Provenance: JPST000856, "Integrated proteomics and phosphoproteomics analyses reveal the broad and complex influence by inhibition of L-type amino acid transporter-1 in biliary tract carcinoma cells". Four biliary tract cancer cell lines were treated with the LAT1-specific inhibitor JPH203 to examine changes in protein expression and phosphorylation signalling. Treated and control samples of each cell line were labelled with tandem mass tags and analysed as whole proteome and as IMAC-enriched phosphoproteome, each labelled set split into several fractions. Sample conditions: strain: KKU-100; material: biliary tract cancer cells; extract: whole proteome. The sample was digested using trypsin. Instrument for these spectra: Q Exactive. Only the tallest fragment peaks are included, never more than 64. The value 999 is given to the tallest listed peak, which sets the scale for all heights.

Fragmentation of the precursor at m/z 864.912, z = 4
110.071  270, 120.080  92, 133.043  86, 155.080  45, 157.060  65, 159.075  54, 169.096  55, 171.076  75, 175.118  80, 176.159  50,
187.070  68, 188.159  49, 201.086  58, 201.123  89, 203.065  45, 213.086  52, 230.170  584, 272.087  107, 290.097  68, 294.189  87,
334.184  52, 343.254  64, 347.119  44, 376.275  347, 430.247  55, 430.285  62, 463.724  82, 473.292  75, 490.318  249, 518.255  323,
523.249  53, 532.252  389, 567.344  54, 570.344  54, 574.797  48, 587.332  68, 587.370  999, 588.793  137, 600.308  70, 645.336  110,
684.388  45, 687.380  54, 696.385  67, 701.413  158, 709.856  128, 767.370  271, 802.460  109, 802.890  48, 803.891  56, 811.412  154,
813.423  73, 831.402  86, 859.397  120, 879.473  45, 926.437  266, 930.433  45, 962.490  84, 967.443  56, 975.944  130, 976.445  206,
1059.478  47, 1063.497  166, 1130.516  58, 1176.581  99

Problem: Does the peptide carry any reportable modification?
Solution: Yes. On the peptide: a TMT 6/10/11-plex tag on the N-terminus, carbamidomethylation on C23 and a TMT 6/10/11-plex tag on K28.

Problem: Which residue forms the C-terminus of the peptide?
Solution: Lysine, symbol K.

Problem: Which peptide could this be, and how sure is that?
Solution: {"(tmt)-LSHEDDHILEDAGSSDISSDAAC(cam)TNPNK(tmt)": "99%"}

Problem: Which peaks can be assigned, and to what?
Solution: imm(H) at 110.071, imm(C(cam)) at 133.043, int. DA-CO at 159.075, int. DA at 187.070, int. IS at 201.123, int. SD at 203.065, intact tag at 230.170, int. SSD-H2O at 272.087, int. SSD at 290.097, y3²⁺ at 294.189, b1 at 343.254, int. GSSD at 347.119, y1 at 376.275, b2 at 430.285, b6²⁺ at 463.724, y2-NH3 at 473.292, y2 at 490.318, b7-H2O²⁺ at 523.249, b7²⁺ at 532.252, b3 at 567.344, y3-NH3 at 570.344, y3 at 587.370, b8²⁺ at 588.793, b9²⁺ at 645.336, y4-NH3 at 684.388, b4 at 696.385, y4 at 701.413, b10²⁺ at 709.856, b11²⁺ at 767.370, y5 at 802.460, b12²⁺ at 802.890, b5 at 811.412, b13²⁺ at 831.402, b6 at 926.437, y6 at 962.490, b16²⁺ at 975.944, b16²⁺ iso1 at 976.445, b7 at 1063.497, b8 at 1176.581

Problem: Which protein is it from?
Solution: PHD finger protein 3 (PHF3, Q92576), residues 328 to 355.

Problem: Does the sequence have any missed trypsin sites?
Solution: Count: 0.